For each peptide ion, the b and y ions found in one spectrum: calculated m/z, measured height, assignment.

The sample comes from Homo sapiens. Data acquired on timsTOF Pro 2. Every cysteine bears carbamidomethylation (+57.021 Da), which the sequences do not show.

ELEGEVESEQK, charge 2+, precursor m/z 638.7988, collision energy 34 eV
243.134 85 "b_2"
275.171 159 "y_2"
372.177 126 "b_3"
404.214 87 "y_3"
429.198 69 "b_4"
491.246 466 "y_4"
558.241 61 "b_5"
620.289 999 "y_5"
657.309 44 "b_6"
719.357 811 "y_6"
786.352 56 "b_7"
848.400 127 "y_7"
905.421 872 "y_8"
1002.426 65 "b_9"
1034.464 589 "y_9"
1147.548 80 "y_10"

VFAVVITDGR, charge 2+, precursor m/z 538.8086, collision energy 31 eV
232.140 165 "y_2"
247.144 182 "b_2"
318.181 468 "b_3"
347.167 210 "y_3"
417.250 278 "b_4"
448.215 280 "y_4"
516.318 153 "b_5"
561.299 521 "y_5"
629.402 110 "b_6"
660.367 772 "y_6"
759.436 492 "y_7"
830.473 999 "y_8"
977.541 192 "y_9"

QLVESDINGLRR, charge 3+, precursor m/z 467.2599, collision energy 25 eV
341.218 180 "b_3"
364.730 267 "y_6++"
422.243 284 "y_7++"
465.759 284 "y_8++"
501.326 172 "y_4"
530.281 999 "y_9++"
579.815 597 "y_10++"
613.330 239 "b_11++"
615.369 183 "y_5"
636.357 276 "y_11++"
672.320 191 "b_6"
843.480 146 "y_7"
930.512 28 "y_8"

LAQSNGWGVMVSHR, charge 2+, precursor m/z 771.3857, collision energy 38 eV
313.187 401 "b_3"
399.210 392 "y_3"
400.219 289 "b_4"
498.278 421 "y_4"
514.262 255 "b_5"
571.283 264 "b_6"
629.319 999 "y_5"
728.387 495 "y_6"
757.363 127 "b_7"
785.409 583 "y_7"
814.384 176 "b_8"
913.453 206 "b_9"
971.488 343 "y_8"
1028.509 274 "y_9"
1044.493 166 "b_10"
1142.552 411 "y_10"
1143.562 377 "b_11"
1229.584 495 "y_11"
1230.594 162 "b_12"

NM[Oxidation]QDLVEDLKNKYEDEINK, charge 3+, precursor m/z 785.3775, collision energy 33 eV
262.086 779 "b_2"
374.180 486 "y_6++"
390.144 651 "b_3"
503.282 605 "y_4"
505.171 385 "b_4"
618.255 403 "b_5"
640.828 504 "y_10++"
697.370 999 "y_11++"
717.324 192 "b_6"
754.883 348 "y_12++"
819.404 678 "y_13++"
868.939 990 "y_14++"
910.415 238 "y_7"
925.481 660 "y_15++"
982.994 458 "y_16++"
1038.510 586 "y_8"
1047.023 532 "y_17++"
1152.553 541 "y_9"
1202.572 632 "b_10"
1280.648 532 "y_10"

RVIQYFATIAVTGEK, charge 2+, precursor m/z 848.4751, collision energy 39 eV
333.177 119 "y_3"
434.225 619 "y_4"
533.293 369 "y_5"
660.383 511 "b_5"
889.499 678 "y_9"
979.536 559 "b_8"
1036.567 547 "y_10"
1092.620 939 "b_9"
1163.657 666 "b_10"
1262.726 999 "b_11"

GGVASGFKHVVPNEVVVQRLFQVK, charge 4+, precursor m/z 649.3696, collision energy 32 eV
421.219 487 "b_9++"
521.308 235 "y_4"
576.278 84 "b_7"
608.382 537 "y_10++"
672.904 227 "y_11++"
704.373 445 "b_8"
729.925 974 "y_12++"
778.451 999 "y_13++"
790.493 269 "y_6"
827.986 479 "y_14++"
838.960 512 "b_17++"
841.432 395 "b_9"
877.520 537 "y_15++"
918.552 126 "y_7"
940.500 470 "b_10"
946.049 403 "y_16++"
1017.620 789 "y_8"
1039.568 579 "b_11"
1116.689 353 "y_9"
1215.757 327 "y_10"

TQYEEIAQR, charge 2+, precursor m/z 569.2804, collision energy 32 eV
303.178 383 "y_2"
374.215 700 "y_3"
393.177 710 "b_3"
487.299 598 "y_4"
616.341 607 "y_5"
745.384 570 "y_6"
908.447 999 "y_7"

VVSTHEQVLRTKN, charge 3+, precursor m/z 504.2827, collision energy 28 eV
261.156 454 "y_2"
362.203 282 "y_3"
494.283 656 "y_8++"
518.305 300 "y_4"
562.812 944 "y_9++"
613.336 901 "y_10++"
631.389 496 "y_5"
656.852 999 "y_11++"
706.386 625 "y_12++"
730.457 337 "y_6"
858.516 276 "y_7"
987.558 306 "y_8"
1124.617 313 "y_9"

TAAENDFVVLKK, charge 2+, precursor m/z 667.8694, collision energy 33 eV
244.129 300 "b_3"
275.208 71 "y_2"
373.172 364 "b_4"
388.292 414 "y_3"
487.215 78 "b_5"
487.360 999 "y_4"
586.429 671 "y_5"
602.242 485 "b_6"
733.497 542 "y_6"
749.310 200 "b_7"
848.524 293 "y_7"
947.447 435 "b_9"
962.567 771 "y_8"
1091.609 328 "y_9"
1162.647 364 "y_10"
1233.684 657 "y_11"

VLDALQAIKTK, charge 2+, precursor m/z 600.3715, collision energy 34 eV
213.160 111 "b_2"
248.160 166 "y_2"
328.187 106 "b_3"
376.255 82 "y_3"
399.224 271 "b_4"
489.340 134 "y_4"
512.308 121 "b_5"
560.377 119 "y_5"
640.366 119 "b_6"
688.435 503 "y_6"
711.404 119 "b_7"
801.519 132 "y_7"
824.488 114 "b_8"
872.556 434 "y_8"
952.583 77 "b_9"
987.583 999 "y_9"
1053.630 92 "b_10"
1100.667 149 "y_10"

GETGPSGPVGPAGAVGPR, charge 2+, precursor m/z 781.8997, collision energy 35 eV
288.119 632 "b_3"
428.262 541 "y_4"
442.193 297 "b_5"
499.299 193 "y_5"
529.225 329 "b_6"
556.320 670 "y_6"
586.247 438 "b_7"
627.357 322 "y_7"
683.299 606 "b_8"
724.410 335 "y_8"
781.432 999 "y_9"
782.368 374 "b_9"
839.389 716 "b_10"
880.500 245 "y_10"
936.442 419 "b_11"
977.553 168 "y_11"
1007.479 180 "b_12"
1034.574 393 "y_12"
1121.606 71 "y_13"
1218.659 226 "y_14"
1234.606 142 "b_15"
1275.680 335 "y_15"